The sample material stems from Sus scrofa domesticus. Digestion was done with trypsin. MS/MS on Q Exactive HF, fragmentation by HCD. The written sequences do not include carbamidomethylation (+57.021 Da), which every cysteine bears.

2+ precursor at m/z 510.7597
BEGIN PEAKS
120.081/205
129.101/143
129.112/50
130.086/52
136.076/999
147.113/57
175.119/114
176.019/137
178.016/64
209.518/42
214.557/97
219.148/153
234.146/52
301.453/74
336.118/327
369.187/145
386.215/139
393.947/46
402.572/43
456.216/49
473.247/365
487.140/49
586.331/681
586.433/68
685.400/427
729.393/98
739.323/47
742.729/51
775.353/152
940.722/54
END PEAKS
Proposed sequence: DGYVLSPNR
Confidence in the match: very strong, 99%
Modified residues: none
Calculated mass: 1019.5036 Da
Precursor mass error: +1.2 ppm
Matched intensity: 65%
Bonds covered: 5 of 8
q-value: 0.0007
Residues whose order the peaks leave open: D1-Y3, P7-N8
Matched peaks: 136.08 (Y immonium); 586.33 (y5+); 685.40 (y6+); 473.25 (y4+); 336.12 (b3+); 369.19 (y3-NH3+); 386.22 (y3+); 175.12 (y1+); 456.22 (y4-NH3+)